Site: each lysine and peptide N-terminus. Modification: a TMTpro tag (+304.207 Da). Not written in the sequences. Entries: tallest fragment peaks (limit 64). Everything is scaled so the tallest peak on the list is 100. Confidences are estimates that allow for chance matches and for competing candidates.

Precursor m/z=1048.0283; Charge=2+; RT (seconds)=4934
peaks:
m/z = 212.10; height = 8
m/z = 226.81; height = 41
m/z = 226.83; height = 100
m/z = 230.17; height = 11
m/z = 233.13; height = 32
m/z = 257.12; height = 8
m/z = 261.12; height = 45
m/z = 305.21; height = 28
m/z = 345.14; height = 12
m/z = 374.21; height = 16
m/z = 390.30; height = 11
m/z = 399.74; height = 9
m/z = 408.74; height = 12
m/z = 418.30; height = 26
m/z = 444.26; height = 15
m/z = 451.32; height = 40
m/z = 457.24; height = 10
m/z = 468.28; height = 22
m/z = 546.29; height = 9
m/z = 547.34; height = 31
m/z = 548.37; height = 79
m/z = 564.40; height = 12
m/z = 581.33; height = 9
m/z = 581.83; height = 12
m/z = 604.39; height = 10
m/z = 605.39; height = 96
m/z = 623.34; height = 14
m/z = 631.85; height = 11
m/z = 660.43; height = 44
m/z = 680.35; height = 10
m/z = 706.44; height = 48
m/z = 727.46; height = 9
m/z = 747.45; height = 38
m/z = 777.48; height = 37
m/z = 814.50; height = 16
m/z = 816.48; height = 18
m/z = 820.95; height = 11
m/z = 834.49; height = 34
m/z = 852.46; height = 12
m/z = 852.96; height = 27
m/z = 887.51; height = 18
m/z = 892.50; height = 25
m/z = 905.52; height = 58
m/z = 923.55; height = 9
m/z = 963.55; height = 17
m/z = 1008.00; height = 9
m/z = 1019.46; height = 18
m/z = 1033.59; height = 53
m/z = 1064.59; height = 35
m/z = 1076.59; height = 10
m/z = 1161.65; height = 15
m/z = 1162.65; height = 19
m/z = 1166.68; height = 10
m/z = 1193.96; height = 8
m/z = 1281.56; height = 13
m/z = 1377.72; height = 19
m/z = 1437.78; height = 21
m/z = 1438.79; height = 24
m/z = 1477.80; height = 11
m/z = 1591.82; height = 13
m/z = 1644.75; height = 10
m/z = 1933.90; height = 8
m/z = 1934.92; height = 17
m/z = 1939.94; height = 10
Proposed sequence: YFSDSDFDSYLK (strong)
Formula: C85[13C]14H141N15[15N]4O30
Calculated monoisotopic mass: 2094.0443 Da
Mass error: -1.1 ppm
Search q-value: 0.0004
Residues whose order the peaks leave open: F2-D6, F7-D8
Peak identities:
- 451.32: y1
- 305.21: cleaved tag
- 468.28: b1
- 1019.46: b6
- 814.50: y4
- 1281.56: b8
- 564.40: y2
- 1644.75: b11
- 1076.59: y6
- 727.46: y3
Looks chimeric with: IELSSAQQTDVNLPYITADATGPK, 3+, precursor 1047.57. Ions: b2 547.34, y2 548.37, y3 605.39, b3 660.43, y4 706.44, b4 747.45, y5 777.48, b5 834.49, y6 892.50, b6 905.52, y7 963.55, b7 1033.59, y8 1064.59, b8 1161.65, b10 1377.72, y11 1437.78

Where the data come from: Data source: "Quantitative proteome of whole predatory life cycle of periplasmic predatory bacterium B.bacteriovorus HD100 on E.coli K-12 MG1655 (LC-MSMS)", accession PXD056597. Sample origin: Bdellovibrio bacteriovorus HD100. The sample: strain: HD100 and K-12 MG1655; material: cell pellet; genotype: wild type; medium: Ca/HEPES buffer. enzyme=trypsin. The instrument in this experiment was Orbitrap Fusion Lumos.